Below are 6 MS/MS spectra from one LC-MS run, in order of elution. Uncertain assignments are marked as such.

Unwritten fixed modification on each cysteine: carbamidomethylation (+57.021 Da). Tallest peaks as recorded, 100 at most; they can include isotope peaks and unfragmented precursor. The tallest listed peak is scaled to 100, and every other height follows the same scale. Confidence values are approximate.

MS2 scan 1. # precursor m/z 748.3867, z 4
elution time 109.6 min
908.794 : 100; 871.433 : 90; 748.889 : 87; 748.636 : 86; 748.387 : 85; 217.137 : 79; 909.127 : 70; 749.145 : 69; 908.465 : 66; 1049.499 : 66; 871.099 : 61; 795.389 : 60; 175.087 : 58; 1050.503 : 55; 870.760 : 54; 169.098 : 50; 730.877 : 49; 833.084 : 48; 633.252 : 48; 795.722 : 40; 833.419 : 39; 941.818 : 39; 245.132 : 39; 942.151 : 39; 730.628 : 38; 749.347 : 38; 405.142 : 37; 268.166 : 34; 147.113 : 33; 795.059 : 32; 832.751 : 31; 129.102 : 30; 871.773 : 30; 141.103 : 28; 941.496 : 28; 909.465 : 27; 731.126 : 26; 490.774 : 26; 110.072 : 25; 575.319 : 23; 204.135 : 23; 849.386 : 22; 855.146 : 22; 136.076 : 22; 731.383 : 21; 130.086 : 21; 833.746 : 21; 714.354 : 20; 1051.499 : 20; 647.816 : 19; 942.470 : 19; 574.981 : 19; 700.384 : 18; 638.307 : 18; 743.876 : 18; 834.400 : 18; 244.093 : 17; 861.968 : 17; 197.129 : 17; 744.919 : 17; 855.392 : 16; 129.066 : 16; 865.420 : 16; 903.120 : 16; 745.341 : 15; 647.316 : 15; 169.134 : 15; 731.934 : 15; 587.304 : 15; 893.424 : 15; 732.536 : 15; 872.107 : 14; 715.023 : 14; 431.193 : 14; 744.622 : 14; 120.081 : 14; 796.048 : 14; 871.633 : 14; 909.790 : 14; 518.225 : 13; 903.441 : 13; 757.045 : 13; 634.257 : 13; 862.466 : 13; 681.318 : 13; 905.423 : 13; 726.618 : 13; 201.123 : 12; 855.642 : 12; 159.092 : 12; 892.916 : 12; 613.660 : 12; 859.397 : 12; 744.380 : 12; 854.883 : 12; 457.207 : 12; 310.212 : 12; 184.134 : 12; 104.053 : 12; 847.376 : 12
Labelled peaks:
| m/z | ion |
|---|---|
| 147.113 | y1 +K |
| 204.135 | y2 +G |
| 490.774 | y9++ |
| 861.968 | y16++ |
| 574.981 | y16+++ |
| 714.354 | y20+++ |
| 757.045 | y21+++ +Q |
| 795.059 | y22+++ +N |
| 832.751 | y23+++ +L |
| 870.760 | y24+++ +N |
| 908.465 | y25+++ +L |
| 730.628 | y27++++ +PV |
| 169.098 | b2 +AP |
| 268.166 | b3 +V |
| 941.496 | b18++ |
| 129.102 | y1-H2O |
| 130.086 | y1-NH3 |
| 141.103 | a2 |
| 743.876 | parent-H2O++++ |
| 748.387 | parent++++ |
| 310.212 | int. PVL |
| 104.053 | M immonium |
| 110.072 | H immonium |
| 575.319 | y16+++ 13C |
| 730.877 | y27++++ 13C |
| 731.126 | y27++++ 13C2 |
| 731.383 | y27++++ 13C3 |
| 748.636 | parent++++ 13C |
| 748.889 | parent++++ 13C2 |
| 749.145 | parent++++ 13C3 |
| 795.389 | y22+++ 13C |
| 795.722 | y22+++ 13C2 |
| 833.084 | y23+++ 13C |
| 833.419 | y23+++ 13C2 |
| 833.746 | y23+++ 13C3 |
| 862.466 | y16++ 13C |
| 871.099 | y24+++ 13C |
| 871.433 | y24+++ 13C2 |
| 871.773 | y24+++ 13C3 |
| 908.794 | y25+++ 13C |
| 909.127 | y25+++ 13C2 |
| 909.465 | y25+++ 13C3 |
Leading candidate: APVLNLNQGMDN(+0.98)GRSTLVEARGQQVHGK (fair, 70%); or APVLNLN(+0.98)QGMDNGRSTLVEARGQQVHGK (speculative, 10%); or APVLNLNQ(+0.98)GMDNGRSTLVEARGQQVHGK (speculative, 5%)
Source protein: Starch-binding domain-containing protein 1 (STBD1, O95210) | Observed mass: 2989.518 Da

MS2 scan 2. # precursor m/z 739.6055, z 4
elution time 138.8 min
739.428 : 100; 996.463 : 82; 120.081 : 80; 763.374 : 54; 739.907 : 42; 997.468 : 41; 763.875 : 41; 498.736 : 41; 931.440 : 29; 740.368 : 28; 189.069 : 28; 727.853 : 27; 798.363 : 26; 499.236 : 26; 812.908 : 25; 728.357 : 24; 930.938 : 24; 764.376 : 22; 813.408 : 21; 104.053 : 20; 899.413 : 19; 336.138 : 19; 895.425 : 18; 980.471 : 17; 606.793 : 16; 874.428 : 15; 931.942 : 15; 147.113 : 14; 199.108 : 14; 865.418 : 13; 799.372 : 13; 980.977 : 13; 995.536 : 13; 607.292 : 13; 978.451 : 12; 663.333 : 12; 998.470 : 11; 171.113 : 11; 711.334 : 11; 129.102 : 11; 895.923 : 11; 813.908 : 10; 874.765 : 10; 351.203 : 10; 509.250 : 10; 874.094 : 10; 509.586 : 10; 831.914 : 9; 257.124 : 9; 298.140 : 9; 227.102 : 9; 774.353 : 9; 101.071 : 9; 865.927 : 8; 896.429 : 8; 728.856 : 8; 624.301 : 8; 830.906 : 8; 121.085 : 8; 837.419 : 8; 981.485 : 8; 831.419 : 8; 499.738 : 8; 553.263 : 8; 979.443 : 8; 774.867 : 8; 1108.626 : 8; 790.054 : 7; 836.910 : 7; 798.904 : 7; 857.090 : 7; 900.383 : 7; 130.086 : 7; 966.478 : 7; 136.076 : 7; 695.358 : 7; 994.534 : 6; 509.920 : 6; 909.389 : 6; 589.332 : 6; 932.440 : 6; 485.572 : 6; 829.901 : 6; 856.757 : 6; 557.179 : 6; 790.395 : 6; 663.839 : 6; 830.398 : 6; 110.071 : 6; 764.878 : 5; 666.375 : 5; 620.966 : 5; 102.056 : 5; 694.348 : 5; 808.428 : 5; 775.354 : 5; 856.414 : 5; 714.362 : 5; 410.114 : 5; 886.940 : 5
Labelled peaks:
| m/z | ion |
|---|---|
| 147.113 | y1 +K |
| 351.203 | y3 +GF |
| 553.263 | y5 +SD |
| 624.301 | y6 +A |
| 711.334 | y7 +S |
| 798.363 | y8 +S |
| 899.413 | y9 +T |
| 996.463 | y10 +P |
| 498.736 | y10++ |
| 874.094 | y25+++ |
| 189.069 | b2 +MG |
| 336.138 | b3 +F |
| 774.353 | b14++ |
| 830.906 | b15++ +I |
| 895.425 | b16++ +E |
| 930.938 | b17++ +A |
| 620.966 | b17+++ |
| 980.471 | b18++ +V |
| 129.102 | y1-H2O |
| 130.086 | y1-NH3 |
| 978.451 | y10-H2O |
| 979.443 | y10-NH3 |
| 171.113 | int. AV |
| 199.108 | int. PT |
| 227.102 | int. PE |
| 298.140 | int. PEA |
| 101.071 | Q immonium |
| 102.056 | E immonium |
| 104.053 | M immonium |
| 110.071 | H immonium |
| 120.081 | F immonium |
| 121.085 | F immonium 13C |
| 499.236 | y10++ 13C |
| 499.738 | y10++ 13C2 |
| 799.372 | y8 13C |
| 874.428 | y25+++ 13C |
| 874.765 | y25+++ 13C2 |
| 895.923 | b16++ 13C |
| 896.429 | b16++ 13C2 |
| 931.440 | b17++ 13C |
| 931.942 | b17++ 13C2 |
| 932.440 | b17++ 13C3 |
| 980.977 | b18++ 13C |
| 981.485 | b18++ 13C2 |
| 997.468 | y10 13C |
| 998.470 | y10 13C2 |
Leading candidate: MGFPEAASSFRTHQIEAVPTSSASDGFK (firm, 99%)
Precursor error: +2.0 ppm | Matched intensity: 52% | Source protein: Sterol carrier protein 2 (SCP2, P22307) | Observed mass: 2954.393 Da

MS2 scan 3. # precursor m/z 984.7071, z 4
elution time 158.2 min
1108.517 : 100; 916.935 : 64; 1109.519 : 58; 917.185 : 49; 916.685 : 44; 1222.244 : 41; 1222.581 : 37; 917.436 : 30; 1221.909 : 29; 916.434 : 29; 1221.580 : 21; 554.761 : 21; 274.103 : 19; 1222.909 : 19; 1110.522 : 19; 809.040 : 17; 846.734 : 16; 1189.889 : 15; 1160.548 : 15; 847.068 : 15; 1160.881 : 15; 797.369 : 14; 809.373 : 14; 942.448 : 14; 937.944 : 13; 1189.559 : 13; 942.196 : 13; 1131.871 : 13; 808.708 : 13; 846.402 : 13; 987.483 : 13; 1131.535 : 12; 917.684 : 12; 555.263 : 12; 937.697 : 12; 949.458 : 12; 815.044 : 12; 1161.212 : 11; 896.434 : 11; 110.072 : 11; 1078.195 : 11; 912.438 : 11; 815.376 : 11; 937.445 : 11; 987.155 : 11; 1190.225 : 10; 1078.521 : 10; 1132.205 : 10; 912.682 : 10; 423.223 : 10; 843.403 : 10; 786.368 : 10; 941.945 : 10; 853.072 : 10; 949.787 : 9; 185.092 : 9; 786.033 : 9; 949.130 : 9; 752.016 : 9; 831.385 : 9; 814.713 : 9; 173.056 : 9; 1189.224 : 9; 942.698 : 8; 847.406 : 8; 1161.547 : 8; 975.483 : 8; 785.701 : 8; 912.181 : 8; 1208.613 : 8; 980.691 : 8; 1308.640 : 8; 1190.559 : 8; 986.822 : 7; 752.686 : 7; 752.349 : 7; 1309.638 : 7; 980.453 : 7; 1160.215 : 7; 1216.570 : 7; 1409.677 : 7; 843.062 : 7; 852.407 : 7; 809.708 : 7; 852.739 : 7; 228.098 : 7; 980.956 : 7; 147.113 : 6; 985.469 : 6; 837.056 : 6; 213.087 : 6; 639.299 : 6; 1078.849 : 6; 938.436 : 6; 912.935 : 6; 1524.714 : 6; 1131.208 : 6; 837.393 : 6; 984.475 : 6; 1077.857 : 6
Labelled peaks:
| m/z | ion |
|---|---|
| 147.113 | y1 +K |
| 423.223 | y3 +FE |
| 639.299 | y5 +TD |
| 797.369 | y7 +SA |
| 896.434 | y8 +V |
| 1108.517 | y10 +PD |
| 554.761 | y10++ |
| 1308.640 | y12 +SL |
| 1409.677 | y13 +T |
| 1524.714 | y14 +D |
| 831.385 | y15++ +H |
| 949.130 | y26+++ |
| 986.822 | y27+++ +I |
| 1077.857 | y29+++ +CI |
| 1131.208 | y30+++ +C |
| 1160.215 | y31+++ +S |
| 1189.224 | y32+++ +S |
| 916.434 | y33++++ +P |
| 173.056 | b2 +GD |
| 274.103 | b3 +T |
| 980.453 | parent-NH3++++ |
| 185.092 | int. PS |
| 213.087 | int. PD |
| 110.072 | H immonium |
| 555.263 | y10++ 13C |
| 916.685 | y33++++ 13C |
| 916.935 | y33++++ 13C2 |
| 917.185 | y33++++ 13C3 |
| 949.458 | y26+++ 13C |
| 949.787 | y26+++ 13C2 |
| 987.155 | y27+++ 13C |
| 987.483 | y27+++ 13C2 |
| 1078.195 | y29+++ 13C |
| 1078.521 | y29+++ 13C2 |
| 1078.849 | y29+++ 13C3 |
| 1109.519 | y10 13C |
| 1110.522 | y10 13C2 |
| 1131.535 | y30+++ 13C |
| 1131.871 | y30+++ 13C2 |
| 1132.205 | y30+++ 13C3 |
| 1160.548 | y31+++ 13C |
| 1160.881 | y31+++ 13C2 |
| 1161.212 | y31+++ 13C3 |
| 1189.559 | y32+++ 13C |
| 1189.889 | y32+++ 13C2 |
| 1190.225 | y32+++ 13C3 |
| 1309.638 | y12 13C |
Leading candidate: GDTPSSCCIINNSN(+0.98)GNRTIVLHDTSLPDVSATDFEK (tentative, 60%); or GDTPSSCCIINNSNGN(+0.98)RTIVLHDTSLPDVSATDFEK (speculative, 15%); or GDTPSSCCIIN(+0.98)NSNGNRTIVLHDTSLPDVSATDFEK (speculative, 10%); or GDTPSSCCIINN(+0.98)SNGNRTIVLHDTSLPDVSATDFEK (speculative, 10%)
Source protein: Ketohexokinase (KHK, P50053) | Observed mass: 3934.799 Da

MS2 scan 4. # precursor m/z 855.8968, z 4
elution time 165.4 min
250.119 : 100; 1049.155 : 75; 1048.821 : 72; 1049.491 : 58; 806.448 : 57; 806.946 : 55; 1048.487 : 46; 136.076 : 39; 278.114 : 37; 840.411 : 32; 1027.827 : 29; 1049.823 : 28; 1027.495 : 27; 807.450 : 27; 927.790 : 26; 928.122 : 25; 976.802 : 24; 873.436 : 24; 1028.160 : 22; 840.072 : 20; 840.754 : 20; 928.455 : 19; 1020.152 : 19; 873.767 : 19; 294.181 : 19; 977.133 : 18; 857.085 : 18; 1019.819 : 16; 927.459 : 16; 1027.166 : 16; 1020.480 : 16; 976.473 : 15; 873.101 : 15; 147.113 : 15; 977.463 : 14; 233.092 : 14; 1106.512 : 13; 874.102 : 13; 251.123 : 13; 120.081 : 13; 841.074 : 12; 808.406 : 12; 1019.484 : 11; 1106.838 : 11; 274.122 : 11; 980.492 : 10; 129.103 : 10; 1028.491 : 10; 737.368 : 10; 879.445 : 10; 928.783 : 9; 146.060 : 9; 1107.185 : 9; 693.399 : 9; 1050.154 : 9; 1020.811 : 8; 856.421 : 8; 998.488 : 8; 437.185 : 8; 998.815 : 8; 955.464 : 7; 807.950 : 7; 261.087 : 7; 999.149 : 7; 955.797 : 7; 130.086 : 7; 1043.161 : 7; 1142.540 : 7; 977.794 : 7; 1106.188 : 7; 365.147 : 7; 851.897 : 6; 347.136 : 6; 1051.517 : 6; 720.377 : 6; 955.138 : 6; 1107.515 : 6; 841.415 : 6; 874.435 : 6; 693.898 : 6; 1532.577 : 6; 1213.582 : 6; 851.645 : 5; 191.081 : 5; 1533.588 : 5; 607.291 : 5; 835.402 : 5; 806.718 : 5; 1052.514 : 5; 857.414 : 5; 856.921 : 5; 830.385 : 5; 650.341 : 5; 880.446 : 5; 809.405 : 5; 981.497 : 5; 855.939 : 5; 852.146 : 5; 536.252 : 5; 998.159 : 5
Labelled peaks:
| m/z | ion |
|---|---|
| 147.113 | y1 +K |
| 294.181 | y2 +F |
| 693.399 | y13++ |
| 806.448 | y15++ +PE |
| 840.072 | y23+++ |
| 873.101 | y24+++ +V |
| 927.459 | y25+++ +Y |
| 976.473 | y26+++ +M(+15.99) |
| 1019.484 | y27+++ +E |
| 1048.487 | y28+++ +S |
| 278.114 | b2 +NY |
| 365.147 | b3 +S |
| 129.103 | y1-H2O |
| 130.086 | y1-NH3 |
| 261.087 | b2-NH3 |
| 347.136 | b3-H2O |
| 250.119 | a2 |
| 851.645 | parent-NH3++++ |
| 120.081 | F immonium |
| 136.076 | Y immonium |
| 251.123 | a2 13C |
| 693.898 | y13++ 13C |
| 806.946 | y15++ 13C |
| 807.450 | y15++ 13C2 |
| 807.950 | y15++ 13C3 |
| 840.411 | y23+++ 13C |
| 851.897 | parent-NH3++++ 13C |
| 852.146 | parent-NH3++++ 13C2 |
| 873.436 | y24+++ 13C |
| 873.767 | y24+++ 13C2 |
| 874.102 | y24+++ 13C3 |
| 927.790 | y25+++ 13C |
| 928.122 | y25+++ 13C2 |
| 928.455 | y25+++ 13C3 |
| 976.802 | y26+++ 13C |
| 977.133 | y26+++ 13C2 |
| 977.463 | y26+++ 13C3 |
| 1019.819 | y27+++ 13C |
| 1020.152 | y27+++ 13C2 |
| 1020.480 | y27+++ 13C3 |
| 1048.821 | y28+++ 13C |
| 1049.155 | y28+++ 13C2 |
| 1049.491 | y28+++ 13C3 |
Leading candidate: NYSEM(+15.99)YVTCARDGMDPEGLLRQPEAGGIFK (fair, 80%); or NYSEMYVTCARDGM(+15.99)DPEGLLRQPEAGGIFK (speculative, 10%)
Source protein: Regucalcin (RGN, Q15493) | Observed mass: 3419.558 Da

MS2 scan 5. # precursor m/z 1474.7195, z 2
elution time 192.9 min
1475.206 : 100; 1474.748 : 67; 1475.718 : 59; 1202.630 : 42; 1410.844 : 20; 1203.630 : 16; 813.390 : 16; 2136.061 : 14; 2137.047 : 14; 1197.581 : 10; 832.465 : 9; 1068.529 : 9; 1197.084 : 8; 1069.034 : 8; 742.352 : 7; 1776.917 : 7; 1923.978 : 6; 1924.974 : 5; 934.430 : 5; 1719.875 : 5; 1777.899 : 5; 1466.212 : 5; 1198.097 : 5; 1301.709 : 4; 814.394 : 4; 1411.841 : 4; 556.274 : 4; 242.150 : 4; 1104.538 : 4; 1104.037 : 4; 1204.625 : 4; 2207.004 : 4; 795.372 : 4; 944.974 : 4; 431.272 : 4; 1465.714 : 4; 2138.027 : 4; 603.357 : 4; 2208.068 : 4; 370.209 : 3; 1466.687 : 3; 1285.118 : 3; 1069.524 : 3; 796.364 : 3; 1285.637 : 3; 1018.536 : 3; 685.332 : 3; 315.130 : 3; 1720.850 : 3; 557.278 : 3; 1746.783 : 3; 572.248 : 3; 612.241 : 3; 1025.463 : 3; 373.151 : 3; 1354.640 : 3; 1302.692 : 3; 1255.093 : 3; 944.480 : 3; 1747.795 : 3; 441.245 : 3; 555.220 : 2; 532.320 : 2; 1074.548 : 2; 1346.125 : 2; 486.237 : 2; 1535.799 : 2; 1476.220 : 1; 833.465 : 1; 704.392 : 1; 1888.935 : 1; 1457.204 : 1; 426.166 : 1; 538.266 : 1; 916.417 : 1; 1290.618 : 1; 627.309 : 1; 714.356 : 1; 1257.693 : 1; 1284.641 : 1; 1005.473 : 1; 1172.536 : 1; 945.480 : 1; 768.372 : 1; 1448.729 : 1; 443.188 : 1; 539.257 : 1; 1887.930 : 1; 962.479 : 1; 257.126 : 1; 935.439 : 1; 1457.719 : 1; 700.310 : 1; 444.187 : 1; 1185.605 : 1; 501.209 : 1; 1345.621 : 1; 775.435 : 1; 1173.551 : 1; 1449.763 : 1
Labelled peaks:
| m/z | ion |
|---|---|
| 431.272 | y4 |
| 532.320 | y5 +T |
| 603.357 | y6 +A |
| 704.392 | y7 +T |
| 775.435 | y8 +A |
| 832.465 | y9 +G |
| 1018.536 | y10 +W |
| 1202.630 | y12 +PS |
| 1301.709 | y13 +V |
| 1535.799 | y15 +SF |
| 1719.875 | y17 +PS |
| 1776.917 | y18 +G |
| 1923.978 | y19 +F |
| 962.479 | y19++ |
| 2136.061 | y21 +PD |
| 1068.529 | y21++ |
| 1104.037 | y22++ +A |
| 1197.084 | y23++ +W |
| 242.150 | b2 +LQ |
| 370.209 | b3 +Q |
| 441.245 | b4 +A |
| 556.274 | b5 +D |
| 742.352 | b6 +W |
| 813.390 | b7 +A |
| 1025.463 | b9 +PD |
| 1172.536 | b10 +F |
| 1746.783 | b16 |
| 1185.605 | y12-NH3 |
| 1345.621 | y26-NH3++ |
| 538.266 | b5-H2O |
| 795.372 | b7-H2O |
| 796.364 | b7-NH3 |
| 714.356 | a6 |
| 1465.714 | parent-H2O++ |
| 257.126 | int. QQ |
| 315.130 | int. QAD |
| 373.151 | int. ADW |
| 443.188 | int. QQAD |
| 444.187 | int. ADWA |
| 501.209 | int. QADW |
| 814.394 | b7 13C |
| 833.465 | y9 13C |
| 1069.034 | y21++ 13C |
| 1104.538 | y22++ 13C |
| 1197.581 | y23++ 13C |
| 1203.630 | y12 13C |
| 1204.625 | y12 13C2 |
| 1346.125 | y26-NH3++ 13C |
| 1466.212 | parent-H2O++ 13C |
| 1747.795 | b16 13C |
| 1924.974 | y19 13C |
| 2137.047 | y21 13C |
Leading candidate: LQQADWAPDFGPSSFVPSWGATATGARK (firm, 99%)
Precursor error: -0.3 ppm | Matched intensity: 44% | Source protein: Formimidoyltransferase-cyclodeaminase (FTCD, O95954) | Observed mass: 2947.424 Da

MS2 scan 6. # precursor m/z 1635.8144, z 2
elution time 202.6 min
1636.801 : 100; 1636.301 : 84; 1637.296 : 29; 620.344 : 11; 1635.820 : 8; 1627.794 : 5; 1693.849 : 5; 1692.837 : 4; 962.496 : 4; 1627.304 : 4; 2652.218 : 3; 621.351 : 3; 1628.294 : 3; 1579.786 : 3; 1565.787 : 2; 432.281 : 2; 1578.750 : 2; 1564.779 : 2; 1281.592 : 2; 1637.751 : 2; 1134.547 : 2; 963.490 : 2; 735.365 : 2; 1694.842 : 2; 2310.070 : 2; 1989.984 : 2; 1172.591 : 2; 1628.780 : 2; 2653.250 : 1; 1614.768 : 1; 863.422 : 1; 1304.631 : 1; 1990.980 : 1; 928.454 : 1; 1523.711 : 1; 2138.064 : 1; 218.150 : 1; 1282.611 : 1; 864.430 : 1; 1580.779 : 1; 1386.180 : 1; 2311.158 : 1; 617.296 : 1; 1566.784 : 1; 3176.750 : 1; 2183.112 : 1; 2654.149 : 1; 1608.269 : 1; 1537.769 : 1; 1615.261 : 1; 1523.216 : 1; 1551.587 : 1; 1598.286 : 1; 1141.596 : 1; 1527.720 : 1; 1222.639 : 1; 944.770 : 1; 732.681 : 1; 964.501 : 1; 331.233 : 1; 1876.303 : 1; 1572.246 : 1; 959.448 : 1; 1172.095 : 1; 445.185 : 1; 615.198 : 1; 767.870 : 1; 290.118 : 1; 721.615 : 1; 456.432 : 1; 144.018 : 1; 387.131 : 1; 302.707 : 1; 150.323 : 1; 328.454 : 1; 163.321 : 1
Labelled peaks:
| m/z | ion |
|---|---|
| 218.150 | y2 +AK |
| 331.233 | y3 +I |
| 432.281 | y4 +T |
| 620.344 | y6 +GM |
| 735.365 | y7 +D |
| 863.422 | y8 +Q |
| 962.496 | y9 +V |
| 1134.547 | y11 +GD |
| 1281.592 | y12 +F |
| 1578.750 | y15 +PTV |
| 1172.095 | y21++ |
| 928.454 | b10 |
| 1141.596 | b12 +RG |
| 1304.631 | b13 +Y |
| 1564.779 | b15 +FI |
| 1692.837 | b16 +Q |
| 1989.984 | b19 +PTV |
| 1627.304 | parent-NH3++ |
| 1635.820 | parent++ |
| 290.118 | int. GMT |
| 621.351 | y6 13C |
| 864.430 | y8 13C |
| 1565.787 | b15 13C |
| 1566.784 | b15 13C2 |
| 1627.794 | parent-NH3++ 13C |
| 1628.294 | parent-NH3++ 13C2 |
| 1693.849 | b16 13C |
| 1694.842 | b16 13C2 |
| 1990.980 | b19 13C |
Leading candidate: LLCGGGIAADRGYFIQPTVFGDVQDGMTIAK (good, 90%)
Precursor error: -2.2 ppm | Matched intensity: 23% | Source protein: Aldehyde dehydrogenase, mitochondrial (ALDH2, P05091) | Observed mass: 3269.614 Da

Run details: This one is from Homo sapiens. The sample: method: Q Exactive, LC-MS/MS. For digestion, trypsin was used. Fragmentation method: HCD.